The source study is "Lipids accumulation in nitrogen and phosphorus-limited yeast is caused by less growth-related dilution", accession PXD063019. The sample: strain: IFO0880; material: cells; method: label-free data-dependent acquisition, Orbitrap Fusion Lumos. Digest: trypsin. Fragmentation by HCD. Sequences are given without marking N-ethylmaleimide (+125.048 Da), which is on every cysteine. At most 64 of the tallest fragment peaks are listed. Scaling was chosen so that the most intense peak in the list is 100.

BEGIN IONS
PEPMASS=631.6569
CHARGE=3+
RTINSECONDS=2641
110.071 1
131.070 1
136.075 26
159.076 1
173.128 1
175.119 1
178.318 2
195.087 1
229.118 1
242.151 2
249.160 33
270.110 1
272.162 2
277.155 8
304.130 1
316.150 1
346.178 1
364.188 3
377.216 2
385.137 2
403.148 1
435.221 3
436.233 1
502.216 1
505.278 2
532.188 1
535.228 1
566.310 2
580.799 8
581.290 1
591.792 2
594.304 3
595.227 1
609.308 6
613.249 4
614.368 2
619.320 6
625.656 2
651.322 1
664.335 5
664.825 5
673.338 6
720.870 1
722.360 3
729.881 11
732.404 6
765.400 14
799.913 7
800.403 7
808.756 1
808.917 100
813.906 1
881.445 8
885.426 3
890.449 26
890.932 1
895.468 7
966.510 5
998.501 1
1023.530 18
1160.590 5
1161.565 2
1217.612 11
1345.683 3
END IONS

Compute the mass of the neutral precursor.
Neutral mass: 1891.949 Da; formula: (m/z − 1.00728) × 3.

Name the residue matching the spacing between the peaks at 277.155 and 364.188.
A residue mass of 87.032, that of serine (S), matches the observed gap of 87.033.

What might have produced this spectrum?
1) LYSALQGHGAYLNQTTR (0.99)

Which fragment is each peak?
- 808.917: y15^2+
- 249.160: a2
- 890.449: y16^2+
- 136.075: immonium Y
- 1023.530: y9
- 765.400: y14^2+
- 1217.612: y11
- 729.881: y13^2+
- 881.445: y16-H2O^2+
- 580.799: y10^2+
- 277.155: b2
- 800.403: b15-H2O^2+
- 799.913: y15-H2O^2+
- 895.468: y7
- 609.308: y11^2+
- 619.320: y5
- 673.338: y12^2+
- 732.404: y6
- 664.825: y12-NH3^2+
- 664.335: y12-H2O^2+
- 966.510: y8
- 1160.590: y10
- 1345.683: y12
- 435.221: b4
- 364.188: b3
- 625.656: precursor-H2O^3+
- 505.278: y4
- 272.162: SAL internal
- 242.151: LQ internal
- 377.216: y3
- 1161.565: b11
- 159.076: SA internal
- 175.119: y1
- 110.071: immonium H
- 998.501: b10
- 195.087: GH internal
- 581.290: b11^2+
- 346.178: b3-H2O
- 720.870: y13-H2O^2+
- 436.233: LQGH internal

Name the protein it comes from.
Inositol-1-monophosphatase (Rt10032_c03g1675, A0A511KB96, Rhodotorula toruloides), residues 142 to 158 (not unique: other genes encoding it, 2).

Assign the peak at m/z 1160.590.
The annotation at m/z 1160.590 is y10, which stands for the last 10 residues (HGAYLNQTTR), charge 1+.